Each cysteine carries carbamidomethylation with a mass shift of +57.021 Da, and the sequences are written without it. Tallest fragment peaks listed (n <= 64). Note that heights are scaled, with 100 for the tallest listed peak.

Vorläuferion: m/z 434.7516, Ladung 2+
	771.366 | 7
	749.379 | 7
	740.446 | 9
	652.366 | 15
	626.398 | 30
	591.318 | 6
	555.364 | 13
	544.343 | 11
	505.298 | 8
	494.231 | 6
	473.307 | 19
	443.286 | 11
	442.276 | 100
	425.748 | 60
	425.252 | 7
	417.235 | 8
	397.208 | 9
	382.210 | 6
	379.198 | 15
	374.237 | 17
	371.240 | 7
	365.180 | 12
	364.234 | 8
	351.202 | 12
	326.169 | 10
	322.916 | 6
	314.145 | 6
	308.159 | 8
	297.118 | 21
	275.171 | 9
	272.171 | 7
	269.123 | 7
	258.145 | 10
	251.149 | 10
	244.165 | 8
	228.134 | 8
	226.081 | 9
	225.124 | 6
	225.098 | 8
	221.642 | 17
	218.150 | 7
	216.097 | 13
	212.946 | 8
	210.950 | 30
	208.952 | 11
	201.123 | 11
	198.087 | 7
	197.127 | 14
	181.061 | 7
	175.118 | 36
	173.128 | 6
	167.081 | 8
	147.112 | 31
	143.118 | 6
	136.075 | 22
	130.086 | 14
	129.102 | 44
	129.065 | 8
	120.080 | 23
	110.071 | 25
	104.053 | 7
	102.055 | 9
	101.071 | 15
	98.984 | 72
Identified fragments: 175.118 y1, 442.276 y4, 221.642 y4^2+, 555.364 y5, 626.398 y6, 740.446 y7, 314.145 b3, 425.252 y4-17, 225.098 b2-18, 226.081 b2-17, 297.118 b3-17, 101.071 a1, 425.748 parent-18^2+
Putative IDs:
1) QNALPAVR - 0.99
Modified residues: none; Molecular formula: C37H65N13O11; Monoisotopic mass: 867.4926 Da; Precursor error: -4.6 ppm; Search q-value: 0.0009; Taxon: Cricetulus griseus; Order not shown by the fragments: P5-V7

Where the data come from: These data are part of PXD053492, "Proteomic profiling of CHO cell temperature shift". Species sampled: Cricetulus griseus. Recorded for this sample: strain: CHO-K1 (monoclonal antibody producing); material: cells; medium: SFM-II; treatment: temperature shift to 31 °C. Proteolysis was carried out with trypsin. Spectra were recorded on Orbitrap Eclipse using HCD fragmentation.